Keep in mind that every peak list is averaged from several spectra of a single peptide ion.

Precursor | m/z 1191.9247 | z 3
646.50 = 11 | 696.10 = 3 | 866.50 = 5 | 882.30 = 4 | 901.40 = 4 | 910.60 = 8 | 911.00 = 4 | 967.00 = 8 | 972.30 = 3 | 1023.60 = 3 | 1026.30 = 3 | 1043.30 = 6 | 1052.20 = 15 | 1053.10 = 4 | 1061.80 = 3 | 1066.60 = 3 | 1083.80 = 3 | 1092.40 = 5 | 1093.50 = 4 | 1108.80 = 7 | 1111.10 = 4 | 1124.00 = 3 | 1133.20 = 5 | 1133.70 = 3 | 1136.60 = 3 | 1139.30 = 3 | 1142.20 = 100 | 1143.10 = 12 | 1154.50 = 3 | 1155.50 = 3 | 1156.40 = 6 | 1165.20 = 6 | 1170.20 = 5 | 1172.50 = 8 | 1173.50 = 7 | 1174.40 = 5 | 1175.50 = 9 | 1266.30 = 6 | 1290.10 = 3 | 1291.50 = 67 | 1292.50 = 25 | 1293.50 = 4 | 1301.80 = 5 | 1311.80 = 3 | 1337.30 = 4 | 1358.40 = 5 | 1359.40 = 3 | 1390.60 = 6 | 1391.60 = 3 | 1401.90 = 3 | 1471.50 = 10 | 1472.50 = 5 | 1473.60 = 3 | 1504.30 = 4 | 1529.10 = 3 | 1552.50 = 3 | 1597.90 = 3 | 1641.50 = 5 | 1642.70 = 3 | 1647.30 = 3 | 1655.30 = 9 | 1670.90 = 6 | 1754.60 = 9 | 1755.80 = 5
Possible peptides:
#1 LGGDSTQLEAAEWLGLLGDEQVPQAESIVDAFSK | 90%
Calculated monoisotopic mass: 3572.7522 Da | Bonds covered: 11 of 33 | Taxon: Rattus norvegicus
Explained peaks: {"646.50": "y12 2+", "910.60": "y17 2+", "967.00": "y18 2+", "972.30": "b10", "1023.60": "y19 2+", "1026.30": "b11-NH3", "1043.30": "b11", "1052.20": "y20 2+", "1092.40": "b21 2+", "1142.20": "b22 2+", "1172.50": "b12", "1290.10": "b25 2+", "1291.50": "y12", "1292.50": "y12 iso1", "1358.40": "b13", "1359.40": "b13 iso1", "1390.60": "y13", "1391.60": "y13 iso1", "1471.50": "b14", "1472.50": "b14 iso1", "1641.50": "b16", "1642.70": "b16 iso1", "1754.60": "b17"}

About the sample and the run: Derived from Rattus norvegicus. Frag. method: CID. Fragments were measured at unit resolution, so match them within 0.5 m/z.